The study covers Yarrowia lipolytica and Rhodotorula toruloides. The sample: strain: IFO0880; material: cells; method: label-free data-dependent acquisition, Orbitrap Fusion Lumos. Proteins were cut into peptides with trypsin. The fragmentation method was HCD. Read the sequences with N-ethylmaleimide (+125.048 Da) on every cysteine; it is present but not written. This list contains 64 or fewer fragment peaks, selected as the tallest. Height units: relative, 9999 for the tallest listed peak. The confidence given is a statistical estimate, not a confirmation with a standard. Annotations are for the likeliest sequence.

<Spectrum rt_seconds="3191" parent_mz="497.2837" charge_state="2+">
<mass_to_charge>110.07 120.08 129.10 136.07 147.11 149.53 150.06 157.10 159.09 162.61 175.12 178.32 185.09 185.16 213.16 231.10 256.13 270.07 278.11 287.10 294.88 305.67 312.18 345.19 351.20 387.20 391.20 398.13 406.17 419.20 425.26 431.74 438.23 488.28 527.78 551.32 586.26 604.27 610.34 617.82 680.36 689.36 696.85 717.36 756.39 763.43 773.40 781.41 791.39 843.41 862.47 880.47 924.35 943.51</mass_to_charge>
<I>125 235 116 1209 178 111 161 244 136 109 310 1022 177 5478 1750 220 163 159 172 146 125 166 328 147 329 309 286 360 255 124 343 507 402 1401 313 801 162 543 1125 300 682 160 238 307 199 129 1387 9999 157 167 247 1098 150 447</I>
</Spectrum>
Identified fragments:
ion	m/z
y1 +K	147.11
y3 +GF	351.20
y4 +S	438.23
y5 +L	551.32
y6 +E	680.36
y7 +T	781.41
y7(2+)	391.20
y8 +V	880.47
b2 +LV	213.16
y1-H2O	129.10
y8-H2O	862.47
y8-H2O(2+)	431.74
a2	185.16
prec-H2O(2+)	488.28
int TE	231.10
imm. F	120.08
Peptide call: LVTELSGFK (confidence 0.99)
Mods: none
Formula: C46H76N10O14
Theoretical neutral mass: 992.5542 Da
Precursor mass error: -1.4 ppm
Explained intensity: 66%
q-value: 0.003
Residues whose order the peaks leave open: G7-F8